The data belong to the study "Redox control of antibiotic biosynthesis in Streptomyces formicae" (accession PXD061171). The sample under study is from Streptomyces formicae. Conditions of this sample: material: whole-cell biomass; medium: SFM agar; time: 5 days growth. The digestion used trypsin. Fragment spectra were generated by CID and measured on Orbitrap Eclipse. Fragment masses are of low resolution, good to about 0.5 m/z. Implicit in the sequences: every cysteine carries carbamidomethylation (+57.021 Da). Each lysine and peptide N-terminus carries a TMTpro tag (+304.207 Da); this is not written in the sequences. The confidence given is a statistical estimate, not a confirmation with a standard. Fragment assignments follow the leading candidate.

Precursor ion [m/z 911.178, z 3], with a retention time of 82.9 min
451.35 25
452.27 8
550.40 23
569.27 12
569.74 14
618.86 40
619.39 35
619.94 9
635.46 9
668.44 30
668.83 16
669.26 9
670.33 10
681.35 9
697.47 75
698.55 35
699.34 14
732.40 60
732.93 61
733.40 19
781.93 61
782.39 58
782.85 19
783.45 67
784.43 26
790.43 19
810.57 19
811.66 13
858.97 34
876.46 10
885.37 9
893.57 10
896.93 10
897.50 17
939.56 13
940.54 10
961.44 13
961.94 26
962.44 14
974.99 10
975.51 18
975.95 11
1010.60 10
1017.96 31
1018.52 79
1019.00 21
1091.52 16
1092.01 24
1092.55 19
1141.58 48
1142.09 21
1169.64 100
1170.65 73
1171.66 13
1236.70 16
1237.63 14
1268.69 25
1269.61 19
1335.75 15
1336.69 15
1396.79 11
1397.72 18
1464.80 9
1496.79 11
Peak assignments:
1169.64,y7
1018.52,b15^2+
697.47,y3
1170.65,y7 isotope
783.45,b4
781.93,b11^2+
732.40,b10^2+
1141.58,b17^2+
618.86,b8^2+
698.55,y3 isotope
668.44,b9^2+
784.43,b4 isotope
1268.69,y8
451.35,y1
550.40,y2
1269.61,y8 isotope
810.57,y4
975.51,y14^2+
1091.52,b16^2+
1236.70,b8
1335.75,b9
1336.69,b9 isotope
1237.63,b8 isotope
961.44,b14^2+
939.56,y5
569.27,b7^2+
1396.79,y9
670.33,b3
896.93,b13^2+
452.27,y1 isotope
Suggested sequence: HVEIPEQVVQVN(deam)DEIFVK
How sure: 95%
Not ruled out: nothing close
Mods: deamidation on N12
Monoisotopic mass: 2730.5089 Da
Share of listed intensity explained: 61%
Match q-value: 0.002
Measured neutral mass: 2730.512 Da